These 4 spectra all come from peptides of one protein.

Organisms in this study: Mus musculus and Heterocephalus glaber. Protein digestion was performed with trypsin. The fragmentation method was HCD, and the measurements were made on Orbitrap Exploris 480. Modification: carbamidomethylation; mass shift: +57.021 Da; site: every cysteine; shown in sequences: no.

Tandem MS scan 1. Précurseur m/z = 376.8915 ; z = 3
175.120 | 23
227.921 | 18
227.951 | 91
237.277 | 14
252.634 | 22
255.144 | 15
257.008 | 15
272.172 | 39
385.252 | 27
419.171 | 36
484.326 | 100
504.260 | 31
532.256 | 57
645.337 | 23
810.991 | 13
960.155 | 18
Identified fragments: 175.120 = y1; 255.144 = y2-NH3; 272.172 = y2; 385.252 = y3; 419.171 = b3; 484.326 = y4; 504.260 = a4; 532.256 = b4; 645.337 = b5
Possible identities:
  DRM[Oxidation]ILVLPR (confidence 0.99)

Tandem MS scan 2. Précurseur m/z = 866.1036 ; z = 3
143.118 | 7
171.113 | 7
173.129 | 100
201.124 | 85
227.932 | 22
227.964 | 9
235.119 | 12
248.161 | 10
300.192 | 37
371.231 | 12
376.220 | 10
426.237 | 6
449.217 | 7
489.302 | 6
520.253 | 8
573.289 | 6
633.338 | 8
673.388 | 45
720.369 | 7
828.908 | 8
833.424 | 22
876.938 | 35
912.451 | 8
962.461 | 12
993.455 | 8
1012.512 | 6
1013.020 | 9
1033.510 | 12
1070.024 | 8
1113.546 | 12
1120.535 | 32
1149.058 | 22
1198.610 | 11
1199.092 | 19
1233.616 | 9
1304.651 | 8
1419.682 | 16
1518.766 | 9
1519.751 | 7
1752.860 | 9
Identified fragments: 143.118 = internal-VA-CO; 171.113 = internal-VA; 173.129 = a2; 201.124 = b2; 235.119 = internal-PH; 248.161 = y2; 300.192 = b3; 371.231 = b4; 376.220 = y3; 426.237 = internal-PSLQ; 449.217 = internal-PHVD; 489.302 = y4; 520.253 = internal-PHVDA; 573.289 = b6; 633.338 = internal-PHVDAI; 673.388 = y6; 833.424 = y7; 876.938 = y16^2; 912.451 = y17^2; 962.461 = y8; 1012.512 = y19^2; 1013.020 = y19^2 M+1; 1070.024 = y20^2; 1113.546 = y21^2; 1120.535 = y10; 1149.058 = y22^2; 1233.616 = y11; 1304.651 = y12; 1419.682 = y13; 1752.860 = y16
Possible identities:
  SIVASDSLAPHVDAISAECPSLQTK (confidence 0.99)

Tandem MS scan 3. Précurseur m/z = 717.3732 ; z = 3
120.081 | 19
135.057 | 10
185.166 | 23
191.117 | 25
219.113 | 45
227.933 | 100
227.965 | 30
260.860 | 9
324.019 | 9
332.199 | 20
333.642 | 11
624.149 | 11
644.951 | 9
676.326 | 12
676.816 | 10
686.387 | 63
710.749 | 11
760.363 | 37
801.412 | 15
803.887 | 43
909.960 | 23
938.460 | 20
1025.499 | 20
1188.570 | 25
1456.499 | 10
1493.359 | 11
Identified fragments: 120.081 = immonium F; 191.117 = a2; 219.113 = b2; 332.199 = b3; 676.326 = y11^2; 686.387 = y6; 760.363 = y13^2; 801.412 = y7; 803.887 = y14^2; 909.960 = y16^2; 938.460 = y8; 1025.499 = y9; 1188.570 = y10
Possible identities:
  AFIVLSPAYYSHDPEALTR (confidence 0.99)

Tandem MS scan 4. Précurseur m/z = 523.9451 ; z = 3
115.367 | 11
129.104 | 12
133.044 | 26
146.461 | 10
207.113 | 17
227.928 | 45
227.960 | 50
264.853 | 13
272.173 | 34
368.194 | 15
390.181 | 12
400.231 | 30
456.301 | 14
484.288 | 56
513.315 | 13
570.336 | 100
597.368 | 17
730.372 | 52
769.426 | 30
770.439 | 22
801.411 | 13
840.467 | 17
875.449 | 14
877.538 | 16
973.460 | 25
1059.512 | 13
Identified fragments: 133.044 = immonium C(cam); 272.173 = y2; 368.194 = b4-NH3; 400.231 = y3; 484.288 = b5; 513.315 = y4; 570.336 = y5; 597.368 = b6; 730.372 = y6; 769.426 = b8; 801.411 = y7; 840.467 = b9; 973.460 = y9
Possible identities:
  KAANVLGDACGLQPR (confidence 0.99)

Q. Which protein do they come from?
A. medium-chain acyl-CoA ligase (Acsm5, A0AAX6R010, Heterocephalus glaber).

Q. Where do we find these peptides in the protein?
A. KAANVLGDACGLQPR (101-115), DRMILVLPR (116-124), SIVASDSLAPHVDAISAECPSLQTK (165-189), AFIVLSPAYYSHDPEALTR (516-534).

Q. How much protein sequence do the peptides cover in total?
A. Out of 579 residues, 68; that is 12%.